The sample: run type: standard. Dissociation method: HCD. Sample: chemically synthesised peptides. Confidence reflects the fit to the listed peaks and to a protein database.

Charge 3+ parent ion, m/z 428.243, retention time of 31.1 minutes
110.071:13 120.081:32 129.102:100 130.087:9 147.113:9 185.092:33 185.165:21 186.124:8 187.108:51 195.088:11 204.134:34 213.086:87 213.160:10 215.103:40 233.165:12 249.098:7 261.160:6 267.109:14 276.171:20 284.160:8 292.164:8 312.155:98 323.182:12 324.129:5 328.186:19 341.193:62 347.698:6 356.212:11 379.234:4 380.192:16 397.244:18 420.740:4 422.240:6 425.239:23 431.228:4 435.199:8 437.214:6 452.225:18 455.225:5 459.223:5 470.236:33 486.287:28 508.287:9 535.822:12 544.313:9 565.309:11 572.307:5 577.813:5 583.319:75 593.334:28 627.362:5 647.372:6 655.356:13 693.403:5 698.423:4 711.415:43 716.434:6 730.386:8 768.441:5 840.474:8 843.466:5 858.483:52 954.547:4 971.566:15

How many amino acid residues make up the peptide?
It has 11 residues.

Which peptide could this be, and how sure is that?
* PDVIFKLEHGK, probability 99%

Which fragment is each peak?
y_1-H2O 129.102 | b_3 312.155 | b_2 213.086 | y_5 583.319 | y_3 341.193 | y_7 858.483 | y_2-NH3 187.108 | y_6 711.415 | internal DV 215.103 | y_2 204.134 | y_4 470.236 | a_2 185.092 | Imm-F 120.081 | y_10++ 593.334 | y_8++ 486.287 | b_4 425.239 | internal VI-CO 185.165 | internal FK 276.171 | internal DVI 328.186 | a_4 397.244 | y_4-H2O 452.225 | internal LEH 380.192 | y_8 971.566 | internal EH 267.109 | Imm-H 110.071 | internal IF-CO 233.165 | y_3-H2O 323.182 | y_9++ 535.822 | y_5-H2O 565.309 | internal HG 195.088 | y_6++ 356.212 | internal VI 213.160 | a_5 544.313 | y_1-NH3 130.087 | internal KLEH 508.287 | y_1 147.113 | y_2-H2O 186.124 | y_5++ 292.164 | a_3 284.160 | y_7-H2O 840.474 | internal EH-H2O 249.098 | y_6-NH3++ 347.698 | parent-H2O+++ 422.240 | internal IF 261.160 | internal LEHG 437.214 | internal EHG 324.129 | y_6-H2O 693.403 | b_5 572.307 | y_8-NH3 954.547 | y_7-H2O++ 420.740

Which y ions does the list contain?
y1, y2, y3, y4, y5, y6, y7, y8, y9 and y10.

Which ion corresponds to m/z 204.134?
Peak at m/z 204.134, assigned y_2: the last 2 residues (GK), charge 1+.